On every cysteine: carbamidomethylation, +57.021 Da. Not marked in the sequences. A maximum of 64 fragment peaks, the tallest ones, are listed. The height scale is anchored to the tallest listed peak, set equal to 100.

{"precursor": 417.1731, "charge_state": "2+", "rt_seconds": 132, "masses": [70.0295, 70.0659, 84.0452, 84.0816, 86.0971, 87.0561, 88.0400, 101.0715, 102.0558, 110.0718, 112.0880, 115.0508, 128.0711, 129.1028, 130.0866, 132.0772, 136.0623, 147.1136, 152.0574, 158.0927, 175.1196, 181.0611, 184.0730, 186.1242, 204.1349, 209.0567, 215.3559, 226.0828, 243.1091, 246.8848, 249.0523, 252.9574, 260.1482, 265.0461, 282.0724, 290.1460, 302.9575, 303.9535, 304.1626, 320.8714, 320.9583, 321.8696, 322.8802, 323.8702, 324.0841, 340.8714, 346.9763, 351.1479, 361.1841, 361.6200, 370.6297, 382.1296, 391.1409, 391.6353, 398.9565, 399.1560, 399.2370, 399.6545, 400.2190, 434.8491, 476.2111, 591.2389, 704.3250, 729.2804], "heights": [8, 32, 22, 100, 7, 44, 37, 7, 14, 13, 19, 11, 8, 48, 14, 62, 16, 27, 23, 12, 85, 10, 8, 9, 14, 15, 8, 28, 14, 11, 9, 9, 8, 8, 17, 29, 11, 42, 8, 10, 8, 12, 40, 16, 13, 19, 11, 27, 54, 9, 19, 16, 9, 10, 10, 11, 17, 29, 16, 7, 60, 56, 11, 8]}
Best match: NQDDADR, 99%
Mods: none; Intensity explained: 36%; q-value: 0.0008; Measured neutral mass: 832.332 Da; Order not shown by the fragments: N1-Q2
Assignments: 175.1196 y1, 476.2111 y4, 591.2389 y5, 361.1841 y3, 87.0561 a1, 88.0400 imm(D), 290.1460 y2, 226.0828 b2-NH3, 351.1479 y6-H2O++, 84.0452 imm(Q-NH3), 112.0880 imm(R-NH3), 243.1091 b2, 158.0927 y1-NH3, 101.0715 imm(Q)

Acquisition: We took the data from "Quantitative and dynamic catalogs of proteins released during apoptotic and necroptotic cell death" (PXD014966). Sample source (organism): Homo sapiens. The sample: time: 7 h; method: label-free. The digesting enzyme was trypsin. Ions fragmented via HCD.